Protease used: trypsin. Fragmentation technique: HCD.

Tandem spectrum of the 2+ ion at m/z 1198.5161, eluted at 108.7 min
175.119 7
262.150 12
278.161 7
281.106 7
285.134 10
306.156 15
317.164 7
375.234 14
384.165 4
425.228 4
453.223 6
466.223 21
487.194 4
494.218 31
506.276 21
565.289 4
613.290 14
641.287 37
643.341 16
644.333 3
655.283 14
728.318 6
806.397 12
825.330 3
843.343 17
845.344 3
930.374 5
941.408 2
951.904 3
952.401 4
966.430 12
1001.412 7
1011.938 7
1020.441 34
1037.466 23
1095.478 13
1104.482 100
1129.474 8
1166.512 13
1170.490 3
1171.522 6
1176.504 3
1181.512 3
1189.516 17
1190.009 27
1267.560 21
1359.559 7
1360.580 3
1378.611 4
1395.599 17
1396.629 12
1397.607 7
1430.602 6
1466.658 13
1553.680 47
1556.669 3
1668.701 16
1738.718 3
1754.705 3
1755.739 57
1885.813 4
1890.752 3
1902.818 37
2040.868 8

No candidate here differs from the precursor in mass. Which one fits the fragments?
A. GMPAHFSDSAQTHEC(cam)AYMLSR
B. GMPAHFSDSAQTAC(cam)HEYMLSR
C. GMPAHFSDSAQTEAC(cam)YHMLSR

Choose C, GMPAHFSDSAQTEAC(cam)YHMLSR.

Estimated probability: 0.99
Interpreted peaks:
175.119,y1
262.150,y2
285.134,internal-HF
306.156,internal-PAH
375.234,y3
453.223,internal-PAHF
466.223,a5
487.194,internal-HFSD
494.218,b5
506.276,y4
613.290,a6
641.287,b6
643.341,y5
655.283,internal-PAHFSD
728.318,b7
806.397,y6
825.330,b8-H2O
843.343,b8
930.374,b9
951.904,y16²⁺
952.401,y16²⁺ isotope
966.430,y7
1001.412,b10
1011.938,y17-NH3²⁺
1020.441,y17²⁺
1037.466,y8
1095.478,y19-H2O²⁺
1104.482,y19²⁺
1129.474,b11
1166.512,y9
1189.516,prec-H2O²⁺
1190.009,prec-NH3²⁺
1267.560,y10
1359.559,b13
1395.599,y11
1430.602,b14
1466.658,y12
1553.680,y13
1668.701,y14
1738.718,y15-NH3
1755.739,y15
1890.752,b17
1902.818,y16